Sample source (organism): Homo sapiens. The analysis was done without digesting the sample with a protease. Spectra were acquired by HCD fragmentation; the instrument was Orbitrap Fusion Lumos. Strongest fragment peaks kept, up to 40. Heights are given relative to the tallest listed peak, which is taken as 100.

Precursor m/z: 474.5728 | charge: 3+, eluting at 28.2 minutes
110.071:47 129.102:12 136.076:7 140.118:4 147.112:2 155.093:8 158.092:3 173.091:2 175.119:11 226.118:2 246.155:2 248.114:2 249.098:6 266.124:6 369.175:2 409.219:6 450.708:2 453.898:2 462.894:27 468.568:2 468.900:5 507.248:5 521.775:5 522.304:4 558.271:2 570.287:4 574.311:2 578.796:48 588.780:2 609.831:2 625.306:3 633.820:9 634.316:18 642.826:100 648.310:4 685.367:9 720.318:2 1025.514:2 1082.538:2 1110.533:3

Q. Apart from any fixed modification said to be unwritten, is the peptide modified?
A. No, nothing to report.

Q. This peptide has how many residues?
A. 11 residues long.

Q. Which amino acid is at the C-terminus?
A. It is arginine (R).

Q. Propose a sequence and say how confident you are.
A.
1) HQNSNRYLYAR [confident, 99%]

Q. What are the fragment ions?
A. {"642.826": "y10(2+)", "578.796": "y9(2+)", "110.071": "imm. H", "634.316": "y10-NH3(2+)", "175.119": "y1", "633.820": "y10-H2O(2+)", "685.367": "y5", "136.076": "imm. Y", "266.124": "b2", "409.219": "y3", "249.098": "b2-NH3", "507.248": "b8(2+)", "468.900": "p-NH3(3+)", "521.775": "y8(2+)", "570.287": "y9-NH3(2+)", "522.304": "y4", "158.092": "y1-NH3", "369.175": "b6(2+)", "1025.514": "y8-NH3", "450.708": "b7(2+)", "468.568": "p-H2O(3+)", "720.318": "b6-NH3", "588.780": "b9(2+)", "246.155": "y2", "248.114": "b2-H2O"}

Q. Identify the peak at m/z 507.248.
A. The annotation at m/z 507.248 is b8(2+), which stands for the first 8 residues (HQNSNRYL), charge 2+.

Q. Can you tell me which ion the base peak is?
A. mz=642.826; ion=y10(2+); description=the last 10 residues (QNSNRYLYAR), charge 2+

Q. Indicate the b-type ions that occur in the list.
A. b2, b6, b7, b8 and b9.

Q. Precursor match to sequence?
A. The m/z should be 474.5726 in theory, so the error is +0.4 ppm.